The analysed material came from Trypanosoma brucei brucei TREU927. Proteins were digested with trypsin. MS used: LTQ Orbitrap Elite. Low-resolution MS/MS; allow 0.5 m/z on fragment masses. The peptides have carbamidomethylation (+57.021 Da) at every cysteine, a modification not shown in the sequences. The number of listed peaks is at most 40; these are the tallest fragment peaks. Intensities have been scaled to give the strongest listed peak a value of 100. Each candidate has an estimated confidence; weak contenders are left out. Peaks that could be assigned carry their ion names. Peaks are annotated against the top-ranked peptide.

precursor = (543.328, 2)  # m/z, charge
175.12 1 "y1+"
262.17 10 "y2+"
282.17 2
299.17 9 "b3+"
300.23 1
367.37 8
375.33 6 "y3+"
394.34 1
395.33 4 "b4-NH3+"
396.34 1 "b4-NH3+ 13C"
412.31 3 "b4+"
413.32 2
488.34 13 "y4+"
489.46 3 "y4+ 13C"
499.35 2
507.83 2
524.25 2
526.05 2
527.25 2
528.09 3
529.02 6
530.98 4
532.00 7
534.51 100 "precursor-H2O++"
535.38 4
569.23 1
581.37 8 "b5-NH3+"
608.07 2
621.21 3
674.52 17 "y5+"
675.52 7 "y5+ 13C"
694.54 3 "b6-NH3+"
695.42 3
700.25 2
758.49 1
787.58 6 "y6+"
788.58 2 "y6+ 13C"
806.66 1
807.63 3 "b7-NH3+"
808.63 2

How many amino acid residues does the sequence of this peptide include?
9 residues in total.

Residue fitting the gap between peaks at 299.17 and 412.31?
Subtraction gives 113.14, which matches the residue mass of leucine or isoleucine (L/I) (113.08).

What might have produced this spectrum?
- QGLIWLLSR - 0.99

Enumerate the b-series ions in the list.
b3 and b4.